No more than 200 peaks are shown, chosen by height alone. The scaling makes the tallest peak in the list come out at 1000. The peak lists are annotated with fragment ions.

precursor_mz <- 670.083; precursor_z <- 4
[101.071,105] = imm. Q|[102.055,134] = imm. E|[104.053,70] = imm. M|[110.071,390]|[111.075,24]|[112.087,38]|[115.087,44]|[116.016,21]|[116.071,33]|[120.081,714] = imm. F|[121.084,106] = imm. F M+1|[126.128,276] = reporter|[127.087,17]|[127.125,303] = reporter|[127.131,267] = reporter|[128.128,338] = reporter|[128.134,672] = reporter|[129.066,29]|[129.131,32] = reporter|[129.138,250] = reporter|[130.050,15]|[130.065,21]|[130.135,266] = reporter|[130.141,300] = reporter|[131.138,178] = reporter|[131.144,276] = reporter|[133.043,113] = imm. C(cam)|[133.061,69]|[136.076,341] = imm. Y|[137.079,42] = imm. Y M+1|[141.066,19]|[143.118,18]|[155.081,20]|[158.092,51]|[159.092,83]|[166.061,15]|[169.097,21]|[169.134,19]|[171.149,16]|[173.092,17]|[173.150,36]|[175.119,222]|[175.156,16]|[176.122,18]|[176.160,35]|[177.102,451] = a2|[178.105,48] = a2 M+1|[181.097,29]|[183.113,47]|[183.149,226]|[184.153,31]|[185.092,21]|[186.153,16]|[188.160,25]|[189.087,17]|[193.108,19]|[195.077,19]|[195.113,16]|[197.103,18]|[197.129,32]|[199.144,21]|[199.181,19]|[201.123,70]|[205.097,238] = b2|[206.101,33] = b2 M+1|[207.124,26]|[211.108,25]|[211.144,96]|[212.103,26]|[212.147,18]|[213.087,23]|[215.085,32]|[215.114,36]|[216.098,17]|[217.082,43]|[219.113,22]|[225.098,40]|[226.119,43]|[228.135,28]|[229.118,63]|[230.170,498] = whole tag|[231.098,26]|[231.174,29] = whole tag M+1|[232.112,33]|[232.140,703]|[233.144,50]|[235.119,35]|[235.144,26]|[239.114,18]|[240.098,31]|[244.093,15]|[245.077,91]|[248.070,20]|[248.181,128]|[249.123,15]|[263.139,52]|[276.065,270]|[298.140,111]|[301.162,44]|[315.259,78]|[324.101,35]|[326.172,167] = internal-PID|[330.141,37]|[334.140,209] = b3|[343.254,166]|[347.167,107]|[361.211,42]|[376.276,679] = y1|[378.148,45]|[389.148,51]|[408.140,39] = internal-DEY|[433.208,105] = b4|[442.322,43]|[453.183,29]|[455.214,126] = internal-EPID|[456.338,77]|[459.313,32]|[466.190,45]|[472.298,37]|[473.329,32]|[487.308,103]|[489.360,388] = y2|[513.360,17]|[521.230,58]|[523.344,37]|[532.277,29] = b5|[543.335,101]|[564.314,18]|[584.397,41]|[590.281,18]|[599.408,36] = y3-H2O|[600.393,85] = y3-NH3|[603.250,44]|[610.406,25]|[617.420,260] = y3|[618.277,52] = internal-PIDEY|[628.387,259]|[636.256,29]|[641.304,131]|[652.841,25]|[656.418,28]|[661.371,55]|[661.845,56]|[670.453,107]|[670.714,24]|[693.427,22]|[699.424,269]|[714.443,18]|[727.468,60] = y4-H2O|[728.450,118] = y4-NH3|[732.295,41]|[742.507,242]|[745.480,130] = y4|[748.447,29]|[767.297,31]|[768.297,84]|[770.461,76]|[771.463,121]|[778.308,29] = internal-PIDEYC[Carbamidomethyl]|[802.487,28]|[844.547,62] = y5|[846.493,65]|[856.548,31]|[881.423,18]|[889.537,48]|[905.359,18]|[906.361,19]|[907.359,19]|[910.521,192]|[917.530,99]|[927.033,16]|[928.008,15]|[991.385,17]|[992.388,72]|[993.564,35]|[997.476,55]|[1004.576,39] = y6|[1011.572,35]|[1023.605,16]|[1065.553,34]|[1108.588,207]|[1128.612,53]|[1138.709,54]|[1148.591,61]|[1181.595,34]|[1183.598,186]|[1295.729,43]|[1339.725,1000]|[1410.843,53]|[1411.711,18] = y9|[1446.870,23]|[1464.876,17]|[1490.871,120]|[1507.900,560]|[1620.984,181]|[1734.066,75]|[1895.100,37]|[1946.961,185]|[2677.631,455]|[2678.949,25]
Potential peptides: {"GFEVVYMTEPIDEYC[Carbamidomethyl]VQQLK[TMT6plex]": "90%"}
Formula: C118[13C]4H186N25[15N]O37S2
Calculated monoisotopic mass: 2676.3018 Da
Bonds covered: 11 of 19
Order not fixed by the main ion series: G1-F2, Y6-I11, D12-Y14

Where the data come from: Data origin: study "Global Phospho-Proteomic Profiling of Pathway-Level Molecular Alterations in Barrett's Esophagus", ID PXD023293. Sampled organism(s): Homo sapiens. Experimental condition: material: esophageal biopsy; multiplexed: Barrett's esophagus, paired adjacent normal and non-Barrett's control biopsies. The digest was prepared with trypsin. The experiment used Q Exactive HF-X as its mass spectrometer. The peak lists were processed by MaxQuant, which moves fragments of known charge to their 1+ m/z.